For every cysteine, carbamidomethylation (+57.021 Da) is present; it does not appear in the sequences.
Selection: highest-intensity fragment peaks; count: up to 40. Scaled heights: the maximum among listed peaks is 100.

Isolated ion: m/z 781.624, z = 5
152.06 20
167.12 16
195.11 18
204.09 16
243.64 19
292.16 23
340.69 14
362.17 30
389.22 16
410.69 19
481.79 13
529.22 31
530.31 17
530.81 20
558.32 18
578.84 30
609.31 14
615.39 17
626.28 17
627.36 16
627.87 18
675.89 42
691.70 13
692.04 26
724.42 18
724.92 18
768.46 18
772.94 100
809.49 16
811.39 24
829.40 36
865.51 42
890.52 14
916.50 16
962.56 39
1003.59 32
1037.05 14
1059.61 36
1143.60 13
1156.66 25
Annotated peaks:
558.32  y6+
768.46  y8+ +PL
865.51  y9+ +P
962.56  y10+ +P
481.79  y10++
1059.61  y11+ +P
530.31  y11++
1156.66  y12+ +P
578.84  y12++
627.36  y13++ +P
675.89  y14++ +P
724.42  y15++ +P
772.94  y16++ +P
916.50  y19++ +SAE
1037.05  y22++ +PGS
829.40  b8+
167.12  b2-H2O+
811.39  b8-H2O+
195.11  int. PP
292.16  int. PPP
389.22  int. PPPP
529.22  int. PGSSAE
615.39  int. PPPPLL
530.81  y11++ 13C
627.87  y13++ 13C
724.92  y15++ 13C
Matches:
#1 ALEQQASTPPPPPPPPLLPGSSAEPPPPPPPPPLPSVGAK (90%)
Mods: none; Calculated monoisotopic mass: 3903.0822 Da; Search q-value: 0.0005

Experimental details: The enzyme used for digestion was trypsin. Tandem mass spectra were obtained by HCD.